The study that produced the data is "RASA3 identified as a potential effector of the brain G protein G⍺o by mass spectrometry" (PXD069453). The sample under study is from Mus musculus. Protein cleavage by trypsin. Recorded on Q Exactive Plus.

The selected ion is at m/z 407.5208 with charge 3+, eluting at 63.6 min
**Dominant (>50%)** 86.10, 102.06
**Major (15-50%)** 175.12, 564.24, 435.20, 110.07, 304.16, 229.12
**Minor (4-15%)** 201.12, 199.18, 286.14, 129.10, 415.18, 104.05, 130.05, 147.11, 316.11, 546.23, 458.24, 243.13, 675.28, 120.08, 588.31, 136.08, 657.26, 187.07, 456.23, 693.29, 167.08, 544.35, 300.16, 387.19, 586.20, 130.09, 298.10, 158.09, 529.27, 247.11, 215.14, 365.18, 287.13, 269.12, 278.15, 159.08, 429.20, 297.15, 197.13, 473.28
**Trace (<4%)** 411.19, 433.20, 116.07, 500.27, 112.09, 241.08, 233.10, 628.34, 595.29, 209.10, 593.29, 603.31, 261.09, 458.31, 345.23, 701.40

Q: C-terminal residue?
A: It is arginine (R).

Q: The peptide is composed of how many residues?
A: Peptide length = 10 residues.

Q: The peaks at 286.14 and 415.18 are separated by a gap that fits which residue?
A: A residue mass of 129.04, that of glutamate (E), matches the observed gap of 129.04.

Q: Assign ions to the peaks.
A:
175.12: y1 +R
304.16: y2 +E
435.20: y3 +M
564.24: y4 +E
693.29: y5 +E
229.12: b2 +VE
286.14: b3 +G
415.18: b4 +E
158.09: y1-NH3
287.13: y2-NH3
546.23: y4-H2O
675.28: y5-H2O
201.12: a2
387.19: a4
159.08: EG-CO internal
187.07: EG internal
215.14: EL-CO internal
233.10: EM-CO internal
243.13: EL internal
261.09: EM internal
298.10: EGE-H2O internal
300.16: GEL internal
316.11: EGE internal
429.20: EGEL internal
86.10: imm(L/I)
102.06: imm(E)
104.05: imm(M)
112.09: imm(R-NH3)

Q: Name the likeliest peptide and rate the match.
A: VEGELEEMER, probability 0.99